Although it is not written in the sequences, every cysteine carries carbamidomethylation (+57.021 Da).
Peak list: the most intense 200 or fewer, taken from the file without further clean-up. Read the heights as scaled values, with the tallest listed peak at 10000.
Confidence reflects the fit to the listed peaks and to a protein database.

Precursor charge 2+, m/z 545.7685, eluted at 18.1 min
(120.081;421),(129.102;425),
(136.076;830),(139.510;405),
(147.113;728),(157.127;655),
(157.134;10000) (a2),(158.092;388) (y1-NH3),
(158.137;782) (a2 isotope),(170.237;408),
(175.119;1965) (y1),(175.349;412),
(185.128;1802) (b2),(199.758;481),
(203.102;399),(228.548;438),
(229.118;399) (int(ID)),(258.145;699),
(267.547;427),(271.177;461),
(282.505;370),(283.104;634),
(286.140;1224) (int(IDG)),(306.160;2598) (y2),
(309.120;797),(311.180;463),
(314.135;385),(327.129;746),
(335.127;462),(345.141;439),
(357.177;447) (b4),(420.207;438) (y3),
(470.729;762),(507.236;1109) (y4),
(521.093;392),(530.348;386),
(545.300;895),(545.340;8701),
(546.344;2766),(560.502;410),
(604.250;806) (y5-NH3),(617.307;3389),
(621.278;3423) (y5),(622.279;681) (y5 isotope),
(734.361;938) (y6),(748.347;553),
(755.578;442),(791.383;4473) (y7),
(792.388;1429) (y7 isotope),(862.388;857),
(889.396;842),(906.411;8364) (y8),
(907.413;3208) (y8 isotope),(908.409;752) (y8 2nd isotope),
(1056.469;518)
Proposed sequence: AIDGLNSNMR
How sure: very high, 99%
PTMs: none
Theoretical neutral mass: 1089.5237 Da
Precursor error: -1.1 ppm
Bonds covered: 8 of 9
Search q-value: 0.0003
Neutral mass: 1089.522 Da
Order taken from the database: A1-I2

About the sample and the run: The digesting enzyme was trypsin. The instrument in this experiment was Q Exactive.